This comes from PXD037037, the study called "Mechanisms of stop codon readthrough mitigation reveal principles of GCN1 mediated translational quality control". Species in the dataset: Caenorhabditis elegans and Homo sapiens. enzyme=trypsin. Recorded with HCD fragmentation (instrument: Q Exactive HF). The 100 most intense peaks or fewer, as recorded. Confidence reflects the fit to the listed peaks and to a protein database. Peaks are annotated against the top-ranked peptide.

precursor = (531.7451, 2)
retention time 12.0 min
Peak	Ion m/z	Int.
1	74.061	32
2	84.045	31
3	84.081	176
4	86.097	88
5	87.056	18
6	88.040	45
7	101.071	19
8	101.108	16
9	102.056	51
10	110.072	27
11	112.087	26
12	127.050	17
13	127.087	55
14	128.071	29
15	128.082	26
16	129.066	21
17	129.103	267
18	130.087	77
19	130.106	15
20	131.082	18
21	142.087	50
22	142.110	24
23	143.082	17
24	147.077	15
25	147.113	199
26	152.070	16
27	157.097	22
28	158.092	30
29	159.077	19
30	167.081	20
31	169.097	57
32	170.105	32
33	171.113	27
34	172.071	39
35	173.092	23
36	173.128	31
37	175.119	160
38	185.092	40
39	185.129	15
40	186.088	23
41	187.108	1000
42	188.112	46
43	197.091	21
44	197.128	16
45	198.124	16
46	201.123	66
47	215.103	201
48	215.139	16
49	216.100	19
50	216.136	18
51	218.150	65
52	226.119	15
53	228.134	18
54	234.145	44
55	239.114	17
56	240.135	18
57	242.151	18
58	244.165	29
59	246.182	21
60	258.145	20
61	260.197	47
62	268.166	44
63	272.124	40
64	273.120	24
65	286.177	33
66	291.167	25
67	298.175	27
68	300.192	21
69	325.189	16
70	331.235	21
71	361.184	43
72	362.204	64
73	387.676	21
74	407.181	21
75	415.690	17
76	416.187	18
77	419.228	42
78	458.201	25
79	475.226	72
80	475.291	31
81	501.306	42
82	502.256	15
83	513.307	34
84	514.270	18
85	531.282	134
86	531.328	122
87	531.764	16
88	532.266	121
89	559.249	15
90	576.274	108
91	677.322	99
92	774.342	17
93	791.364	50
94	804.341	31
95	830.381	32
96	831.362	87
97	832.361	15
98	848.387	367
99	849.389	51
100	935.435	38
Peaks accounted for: 175.12 is y1, 361.18 is y3, 475.23 is y4, 576.27 is y5, 677.32 is y6, 791.36 is y7, 848.39 is y8, 215.10 is b2, 272.12 is b3, 158.09 is y1-NH3, 458.20 is y4-NH3, 559.25 is y5-NH3, 774.34 is y7-NH3, 387.68 is y7-NH3 2+, 830.38 is y8-H2O, 831.36 is y8-NH3, 415.69 is y8-H2O 2+, 416.19 is y8-NH3 2+, 197.09 is b2-H2O, 88.04 is a1, 187.11 is a2, 129.10 is int. VG-CO, 157.10 is int. VG, 172.07 is int. GN, 216.10 is int. NT, 273.12 is int. GNT, 74.06 is immonium T, 84.05 is immonium E-H2O, 87.06 is immonium N, 102.06 is immonium E, 112.09 is immonium R-NH3, 130.11 is int. VG-CO iso1, 188.11 is a2 iso1, 832.36 is y8-NH3 iso1, 849.39 is y8 iso1
Best candidate: DVGNTTNGER (almost certain)
Modifications: none
Matched intensity: 55%
Backbone bonds with an ion: 7 of 9
Species: Caenorhabditis elegans
Measured neutral mass: 1061.476 Da